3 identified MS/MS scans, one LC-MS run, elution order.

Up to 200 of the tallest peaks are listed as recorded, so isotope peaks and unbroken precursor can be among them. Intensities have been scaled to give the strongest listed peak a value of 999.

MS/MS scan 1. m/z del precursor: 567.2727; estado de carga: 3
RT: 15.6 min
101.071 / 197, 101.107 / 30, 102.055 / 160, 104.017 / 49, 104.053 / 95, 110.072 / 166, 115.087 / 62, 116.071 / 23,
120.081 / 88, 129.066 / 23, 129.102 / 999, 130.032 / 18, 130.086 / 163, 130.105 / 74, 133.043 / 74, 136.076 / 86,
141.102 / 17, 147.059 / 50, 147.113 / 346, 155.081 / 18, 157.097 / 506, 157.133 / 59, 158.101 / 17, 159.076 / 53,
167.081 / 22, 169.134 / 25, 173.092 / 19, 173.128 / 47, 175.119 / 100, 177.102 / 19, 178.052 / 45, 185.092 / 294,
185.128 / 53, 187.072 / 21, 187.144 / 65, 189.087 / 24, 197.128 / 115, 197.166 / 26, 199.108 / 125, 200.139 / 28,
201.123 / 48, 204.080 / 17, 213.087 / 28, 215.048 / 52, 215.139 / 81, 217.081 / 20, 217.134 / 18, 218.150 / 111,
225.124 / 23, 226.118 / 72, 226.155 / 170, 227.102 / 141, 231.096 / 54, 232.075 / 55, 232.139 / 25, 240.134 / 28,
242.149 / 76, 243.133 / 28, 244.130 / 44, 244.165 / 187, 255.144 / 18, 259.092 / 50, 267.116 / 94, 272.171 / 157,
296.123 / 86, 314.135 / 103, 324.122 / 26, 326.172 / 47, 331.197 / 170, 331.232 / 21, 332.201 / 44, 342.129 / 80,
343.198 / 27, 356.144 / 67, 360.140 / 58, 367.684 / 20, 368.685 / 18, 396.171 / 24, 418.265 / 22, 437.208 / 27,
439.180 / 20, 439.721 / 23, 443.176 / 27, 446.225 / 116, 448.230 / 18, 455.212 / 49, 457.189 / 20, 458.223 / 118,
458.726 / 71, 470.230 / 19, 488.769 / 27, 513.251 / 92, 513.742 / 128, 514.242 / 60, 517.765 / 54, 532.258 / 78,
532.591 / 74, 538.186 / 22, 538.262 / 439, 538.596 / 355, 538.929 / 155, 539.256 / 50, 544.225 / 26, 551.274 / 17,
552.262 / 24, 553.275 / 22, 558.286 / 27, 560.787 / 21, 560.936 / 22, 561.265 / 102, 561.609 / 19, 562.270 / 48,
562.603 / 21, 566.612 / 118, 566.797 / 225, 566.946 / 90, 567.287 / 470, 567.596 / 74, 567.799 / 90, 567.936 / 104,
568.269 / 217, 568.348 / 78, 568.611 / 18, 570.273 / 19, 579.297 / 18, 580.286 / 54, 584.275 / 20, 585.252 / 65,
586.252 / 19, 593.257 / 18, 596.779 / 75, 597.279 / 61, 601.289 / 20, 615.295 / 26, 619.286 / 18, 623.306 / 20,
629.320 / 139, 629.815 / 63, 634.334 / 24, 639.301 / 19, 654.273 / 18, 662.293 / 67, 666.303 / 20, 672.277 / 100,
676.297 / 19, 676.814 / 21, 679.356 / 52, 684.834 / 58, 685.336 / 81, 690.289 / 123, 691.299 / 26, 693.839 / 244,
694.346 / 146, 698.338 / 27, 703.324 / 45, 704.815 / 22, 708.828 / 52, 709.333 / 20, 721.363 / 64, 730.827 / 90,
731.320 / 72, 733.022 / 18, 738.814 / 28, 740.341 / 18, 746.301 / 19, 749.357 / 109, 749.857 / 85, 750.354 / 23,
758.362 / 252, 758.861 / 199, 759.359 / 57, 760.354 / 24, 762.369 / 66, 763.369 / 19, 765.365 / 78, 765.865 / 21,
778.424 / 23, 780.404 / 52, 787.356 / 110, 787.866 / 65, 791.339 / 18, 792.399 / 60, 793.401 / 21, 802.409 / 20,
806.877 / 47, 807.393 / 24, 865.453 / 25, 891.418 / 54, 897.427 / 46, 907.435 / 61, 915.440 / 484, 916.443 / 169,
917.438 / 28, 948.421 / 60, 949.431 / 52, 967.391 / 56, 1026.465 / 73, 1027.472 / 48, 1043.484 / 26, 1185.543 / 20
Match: SPEETIQPKEDDSPK
Reliability: high, 99%
Source protein: Thioredoxin domain-containing protein 2 (TXNDC2, Q86VQ3)
Neutral mass: 1698.796 Da
Identified fragments: 101.071 is Imm-Q; 101.107 is Imm-K; 102.055 is Imm-E; 129.102 is y1-H2O; 130.086 is y1-NH3; 130.105 is y1-H2O M+1; 147.113 is y1; 157.097 is a2; 158.101 is a2 M+1; 167.081 is b2-H2O; 185.092 is b2; 187.144 is internal-TI-CO; 197.128 is internal-TI-H2O; 199.108 is internal-PE-CO; 213.087 is internal-ET-H2O; 215.139 is internal-TI; 226.118 is internal-QP; 226.155 is y2-H2O; 227.102 is internal-PE; 231.096 is internal-ET; 242.149 is internal-IQ; 244.165 is y2; 259.092 is internal-EE; 296.123 is b3-H2O; 314.135 is b3; 331.197 is y3; 332.201 is y3 M+1; 342.129 is internal-EET-H2O; 343.198 is internal-TIQ; 356.144 is internal-PEE; 360.140 is internal-EET; 443.176 is b4; 446.225 is y4; 458.223 is y8++; 458.726 is y8++ M+1; 513.251 is y9-H2O++; 513.742 is y9-NH3++; 514.242 is y9-NH3++ M+1; 538.262 is y14+++; 538.596 is y14+++ M+1; 538.929 is y14+++ M+2; 544.225 is b5; 561.265 is precursor-H2O+++; 570.273 is internal-PEETI; 585.252 is internal-PKEDD; 586.252 is internal-PKEDD M+1; 619.286 is b11-NH3++; 629.320 is y11++; 639.301 is b6-H2O; 672.277 is y6-H2O; 676.297 is b12-H2O++; 684.834 is y12-H2O++; 685.336 is y12-H2O++ M+1; 690.289 is y6; 691.299 is y6 M+1; 693.839 is y12++; 694.346 is y12++ M+1; 698.338 is internal-PEETIQ; 749.357 is y13-H2O++; 749.857 is y13-H2O++ M+1; 750.354 is y13-H2O++ M+2; 758.362 is y13++; 758.861 is y13++ M+1; 759.359 is y13++ M+2; 897.427 is y8-H2O; 915.440 is y8; 916.443 is y8 M+1; 1026.465 is y9-NH3; 1027.472 is y9-NH3 M+1

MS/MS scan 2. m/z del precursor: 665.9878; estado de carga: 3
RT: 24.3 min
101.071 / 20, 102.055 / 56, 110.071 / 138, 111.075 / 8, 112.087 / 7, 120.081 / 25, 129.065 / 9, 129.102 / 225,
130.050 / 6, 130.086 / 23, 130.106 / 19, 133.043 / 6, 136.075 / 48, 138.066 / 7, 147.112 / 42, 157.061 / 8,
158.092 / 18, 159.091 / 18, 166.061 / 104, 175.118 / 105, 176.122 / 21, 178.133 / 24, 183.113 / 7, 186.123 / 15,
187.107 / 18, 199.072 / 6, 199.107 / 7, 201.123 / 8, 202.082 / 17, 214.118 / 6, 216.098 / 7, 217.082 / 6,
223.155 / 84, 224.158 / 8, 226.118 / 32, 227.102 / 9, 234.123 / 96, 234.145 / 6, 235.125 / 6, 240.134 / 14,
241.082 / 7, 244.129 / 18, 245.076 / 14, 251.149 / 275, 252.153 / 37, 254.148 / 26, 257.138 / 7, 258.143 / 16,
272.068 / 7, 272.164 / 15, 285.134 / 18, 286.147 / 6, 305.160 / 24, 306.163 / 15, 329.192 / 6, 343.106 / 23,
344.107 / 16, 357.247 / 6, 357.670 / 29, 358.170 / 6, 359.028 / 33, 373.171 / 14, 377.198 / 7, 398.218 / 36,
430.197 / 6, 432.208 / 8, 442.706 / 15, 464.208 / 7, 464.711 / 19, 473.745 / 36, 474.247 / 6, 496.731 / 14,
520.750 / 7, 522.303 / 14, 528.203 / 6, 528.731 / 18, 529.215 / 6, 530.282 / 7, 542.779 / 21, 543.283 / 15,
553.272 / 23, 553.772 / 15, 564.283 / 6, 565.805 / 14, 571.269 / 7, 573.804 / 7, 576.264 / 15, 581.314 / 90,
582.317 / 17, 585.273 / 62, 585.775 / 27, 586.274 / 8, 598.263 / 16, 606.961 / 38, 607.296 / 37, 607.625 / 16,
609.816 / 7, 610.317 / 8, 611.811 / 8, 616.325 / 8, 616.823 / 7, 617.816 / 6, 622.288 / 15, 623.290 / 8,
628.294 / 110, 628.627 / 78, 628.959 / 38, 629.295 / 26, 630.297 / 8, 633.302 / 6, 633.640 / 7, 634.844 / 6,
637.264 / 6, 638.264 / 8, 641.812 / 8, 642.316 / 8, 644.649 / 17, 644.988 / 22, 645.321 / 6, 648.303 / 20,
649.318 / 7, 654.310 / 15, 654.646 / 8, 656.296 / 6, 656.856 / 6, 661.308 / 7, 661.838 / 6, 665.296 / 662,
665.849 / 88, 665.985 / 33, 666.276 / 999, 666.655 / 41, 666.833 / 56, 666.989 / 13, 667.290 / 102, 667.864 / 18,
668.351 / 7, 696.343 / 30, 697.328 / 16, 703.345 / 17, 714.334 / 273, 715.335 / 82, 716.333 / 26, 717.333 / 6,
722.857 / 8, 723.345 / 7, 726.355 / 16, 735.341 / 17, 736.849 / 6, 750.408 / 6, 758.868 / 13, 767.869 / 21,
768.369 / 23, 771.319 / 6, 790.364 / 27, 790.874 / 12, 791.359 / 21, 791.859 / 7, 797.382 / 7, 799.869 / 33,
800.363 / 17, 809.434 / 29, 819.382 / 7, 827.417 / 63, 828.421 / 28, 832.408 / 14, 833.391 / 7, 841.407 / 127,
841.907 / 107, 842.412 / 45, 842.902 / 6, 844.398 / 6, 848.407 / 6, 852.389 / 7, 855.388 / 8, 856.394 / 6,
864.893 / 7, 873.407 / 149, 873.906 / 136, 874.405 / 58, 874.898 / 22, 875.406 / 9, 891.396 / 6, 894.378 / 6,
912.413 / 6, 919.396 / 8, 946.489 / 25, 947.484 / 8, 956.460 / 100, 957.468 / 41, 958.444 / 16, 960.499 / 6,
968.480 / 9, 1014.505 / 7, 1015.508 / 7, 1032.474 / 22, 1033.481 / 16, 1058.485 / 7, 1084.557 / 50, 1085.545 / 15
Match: LHFEM(ox)THKEIPC(cam)QGPR
Reliability: high, 99%
Source protein: A-kinase anchor protein 3 (AKAP3, O75969)
Neutral mass: 1994.942 Da
Identified fragments: 101.071 is Imm-Q; 102.055 is Imm-E; 110.071 is Imm-H; 111.075 is Imm-H M+1; 112.087 is Imm-R-NH3; 120.081 is Imm-F; 133.043 is Imm-C(cam); 158.092 is y1-NH3; 175.118 is y1; 176.122 is y1 M+1; 223.155 is a2; 224.158 is a2 M+1; 240.134 is internal-KE-H2O; 251.149 is b2; 252.153 is b2 M+1; 257.138 is internal-HF-CO; 258.143 is internal-KE; 285.134 is internal-HF; 329.192 is y3; 357.670 is y6++; 358.170 is y6++ M+1; 398.218 is b3; 520.750 is b8++; 542.779 is y9++; 543.283 is y9++ M+1; 576.264 is b9-H2O++; 585.273 is b9++; 585.775 is b9++ M+1; 586.274 is b9++ M+2; 628.294 is y15+++; 628.627 is y15+++ M+1; 628.959 is y15+++ M+2; 629.295 is y15+++ M+3; 633.302 is b10-NH3++; 641.812 is b10++; 642.316 is b10++ M+1; 661.838 is y11++; 665.985 is precursor+++; 714.334 is y6; 715.335 is y6 M+1; 716.333 is y6 M+2; 717.333 is y6 M+3; 767.869 is y13-CH4SO++; 768.369 is y13-CH4SO++ M+1; 799.869 is y13++; 827.417 is y7; 828.421 is y7 M+1; 841.407 is y14-CH4SO++; 841.907 is y14-CH4SO++ M+1; 842.412 is y14-CH4SO++ M+2; 848.407 is b7-CH4SO; 864.893 is y14-NH3++; 873.407 is y14++; 873.906 is y14++ M+1; 874.405 is y14++ M+2; 956.460 is y8; 957.468 is y8 M+1; 1084.557 is y9

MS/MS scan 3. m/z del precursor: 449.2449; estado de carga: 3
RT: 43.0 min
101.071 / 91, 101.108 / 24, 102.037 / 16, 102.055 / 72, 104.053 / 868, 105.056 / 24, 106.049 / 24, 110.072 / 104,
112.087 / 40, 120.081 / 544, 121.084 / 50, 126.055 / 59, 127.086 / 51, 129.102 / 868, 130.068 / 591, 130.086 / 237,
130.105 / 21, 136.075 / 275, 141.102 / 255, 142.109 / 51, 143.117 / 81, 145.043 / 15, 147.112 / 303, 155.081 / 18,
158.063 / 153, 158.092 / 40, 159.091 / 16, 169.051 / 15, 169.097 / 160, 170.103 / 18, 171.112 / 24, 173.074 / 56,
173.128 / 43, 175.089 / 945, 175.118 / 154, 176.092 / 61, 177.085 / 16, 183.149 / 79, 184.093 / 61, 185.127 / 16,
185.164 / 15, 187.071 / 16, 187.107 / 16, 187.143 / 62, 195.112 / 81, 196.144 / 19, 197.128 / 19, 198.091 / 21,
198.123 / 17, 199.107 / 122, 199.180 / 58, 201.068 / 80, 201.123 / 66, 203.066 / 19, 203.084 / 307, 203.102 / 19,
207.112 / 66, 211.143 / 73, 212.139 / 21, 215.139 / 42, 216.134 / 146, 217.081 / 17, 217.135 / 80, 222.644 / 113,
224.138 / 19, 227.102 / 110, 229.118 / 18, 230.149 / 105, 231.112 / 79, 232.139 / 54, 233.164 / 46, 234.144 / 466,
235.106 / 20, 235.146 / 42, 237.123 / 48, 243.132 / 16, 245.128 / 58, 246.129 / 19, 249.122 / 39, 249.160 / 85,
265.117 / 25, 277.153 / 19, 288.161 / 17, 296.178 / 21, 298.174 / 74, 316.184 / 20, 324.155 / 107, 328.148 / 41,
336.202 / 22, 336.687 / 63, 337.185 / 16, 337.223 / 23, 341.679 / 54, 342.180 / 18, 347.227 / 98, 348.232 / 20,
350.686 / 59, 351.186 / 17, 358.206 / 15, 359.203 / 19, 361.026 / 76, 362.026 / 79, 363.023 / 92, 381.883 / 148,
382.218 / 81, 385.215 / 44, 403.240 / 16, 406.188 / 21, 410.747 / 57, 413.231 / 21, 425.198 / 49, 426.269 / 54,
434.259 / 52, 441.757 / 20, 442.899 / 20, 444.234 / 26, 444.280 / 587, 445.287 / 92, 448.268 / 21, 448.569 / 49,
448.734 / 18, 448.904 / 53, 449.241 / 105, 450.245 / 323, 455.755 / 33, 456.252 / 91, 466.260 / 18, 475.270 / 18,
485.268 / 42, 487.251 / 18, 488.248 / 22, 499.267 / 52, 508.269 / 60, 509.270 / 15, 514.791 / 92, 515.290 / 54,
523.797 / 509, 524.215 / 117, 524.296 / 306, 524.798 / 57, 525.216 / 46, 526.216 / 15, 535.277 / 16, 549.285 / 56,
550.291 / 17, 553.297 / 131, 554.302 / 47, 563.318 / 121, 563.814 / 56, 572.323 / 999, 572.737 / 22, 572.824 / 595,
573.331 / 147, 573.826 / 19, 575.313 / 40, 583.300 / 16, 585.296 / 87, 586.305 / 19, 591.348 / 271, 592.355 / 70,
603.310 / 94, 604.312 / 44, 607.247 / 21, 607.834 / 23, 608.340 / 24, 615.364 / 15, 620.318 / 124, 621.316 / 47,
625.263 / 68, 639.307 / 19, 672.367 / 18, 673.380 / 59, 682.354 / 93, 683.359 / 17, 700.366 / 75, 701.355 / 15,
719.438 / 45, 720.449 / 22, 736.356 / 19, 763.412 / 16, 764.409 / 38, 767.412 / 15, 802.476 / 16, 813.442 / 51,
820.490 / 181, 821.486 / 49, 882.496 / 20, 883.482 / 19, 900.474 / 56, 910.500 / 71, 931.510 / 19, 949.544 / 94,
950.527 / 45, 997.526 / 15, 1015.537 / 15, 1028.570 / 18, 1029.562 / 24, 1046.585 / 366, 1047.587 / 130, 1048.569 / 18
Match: MAPPETKFPLSK
Reliability: high, 99%
Source protein: EF-hand domain-containing family member B (EFHB, Q8N7U6)
Neutral mass: 1344.713 Da
Identified fragments: 101.108 is Imm-K; 102.055 is Imm-E; 104.053 is Imm-M; 105.056 is Imm-M M+1; 120.081 is Imm-F; 121.084 is Imm-F M+1; 129.102 is y1-H2O; 130.086 is y1-NH3; 130.105 is y1-H2O M+1; 141.102 is internal-AP-CO; 147.112 is y1; 169.097 is internal-AP; 173.128 is internal-LS-CO; 175.089 is a2; 176.092 is a2 M+1; 183.149 is internal-PL-CO; 195.112 is internal-PP; 199.107 is internal-PE-CO; 201.123 is internal-LS; 203.084 is b2; 211.143 is internal-PL; 212.139 is internal-TK-H2O; 216.134 is y2-H2O; 222.644 is y4++; 227.102 is internal-PE; 230.149 is internal-TK; 234.144 is y2; 235.146 is y2 M+1; 245.128 is internal-FP; 246.129 is internal-FP M+1; 296.178 is y5++; 298.174 is internal-PLS; 324.155 is internal-PPE; 328.148 is internal-PET; 347.227 is y3; 348.232 is y3 M+1; 381.883 is y10+++; 382.218 is y10+++ M+1; 410.747 is y7++; 426.269 is y4-H2O; 444.280 is y4; 445.287 is y4 M+1; 449.241 is precursor+++; 466.260 is y8-H2O++; 475.270 is y8++; 514.791 is y9-H2O++; 515.290 is y9-H2O++ M+1; 523.797 is y9++; 524.296 is y9++ M+1; 524.798 is y9++ M+2; 553.297 is internal-PPETK; 554.302 is internal-PPETK M+1; 563.318 is y10-H2O++; 563.814 is y10-H2O++ M+1; 572.323 is y10++; 572.824 is y10++ M+1; 573.331 is y10++ M+2; 591.348 is y5; 592.355 is y5 M+1; 603.310 is internal-PETKF; 604.312 is internal-PETKF M+1; 700.366 is internal-PPETKF; 719.438 is y6; 802.476 is y7-H2O; 820.490 is y7; 821.486 is y7 M+1; 1028.570 is y9-H2O; 1029.562 is y9-NH3; 1046.585 is y9; 1047.587 is y9 M+1

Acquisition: The sample derives from Homo sapiens. Experimental condition: material: ejaculated spermatozoa. Peptides were produced with trypsin as the protease. The experiment used HCD for fragmentation.